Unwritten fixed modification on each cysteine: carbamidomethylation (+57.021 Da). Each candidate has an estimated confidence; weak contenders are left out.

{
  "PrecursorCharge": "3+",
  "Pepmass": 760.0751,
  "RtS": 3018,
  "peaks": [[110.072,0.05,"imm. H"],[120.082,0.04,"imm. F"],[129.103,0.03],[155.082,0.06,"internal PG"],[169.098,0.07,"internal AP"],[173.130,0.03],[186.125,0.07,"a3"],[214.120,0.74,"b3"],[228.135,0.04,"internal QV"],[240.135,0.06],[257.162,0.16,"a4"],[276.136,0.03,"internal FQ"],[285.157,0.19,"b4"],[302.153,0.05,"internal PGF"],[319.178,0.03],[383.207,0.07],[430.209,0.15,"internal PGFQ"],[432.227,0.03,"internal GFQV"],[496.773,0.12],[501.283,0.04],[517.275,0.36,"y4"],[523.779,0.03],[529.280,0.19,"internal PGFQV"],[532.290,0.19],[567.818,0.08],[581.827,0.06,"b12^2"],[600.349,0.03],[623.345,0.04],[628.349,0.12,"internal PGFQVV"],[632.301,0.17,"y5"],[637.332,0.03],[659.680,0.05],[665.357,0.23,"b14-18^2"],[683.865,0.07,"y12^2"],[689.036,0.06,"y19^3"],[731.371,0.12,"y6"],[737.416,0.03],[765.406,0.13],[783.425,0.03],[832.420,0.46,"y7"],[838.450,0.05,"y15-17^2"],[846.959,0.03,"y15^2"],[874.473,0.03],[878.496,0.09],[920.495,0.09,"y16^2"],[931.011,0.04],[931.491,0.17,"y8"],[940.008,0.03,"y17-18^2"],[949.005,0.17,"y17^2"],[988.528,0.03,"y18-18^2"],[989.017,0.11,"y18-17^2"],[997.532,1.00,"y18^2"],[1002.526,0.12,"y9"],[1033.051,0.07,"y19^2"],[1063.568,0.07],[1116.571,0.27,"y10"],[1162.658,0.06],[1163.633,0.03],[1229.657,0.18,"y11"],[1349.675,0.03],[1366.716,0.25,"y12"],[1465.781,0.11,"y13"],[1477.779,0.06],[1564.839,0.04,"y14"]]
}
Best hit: GGVAPGFQVVHLNAVTVDNRLD
Confidence in the match: very high
Molecular formula: C100H160N30O31
Calculated monoisotopic mass: 2277.1866 Da
Error: +7.4 ppm
Intensity explained: 81%
Cleavages seen: 16 of 21
Neutral mass: 2277.203 Da
Residues whose order the peaks leave open: G1-V3, N19-D22

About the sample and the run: Derived from Homo sapiens. For these spectra the fragmentation method was HCD.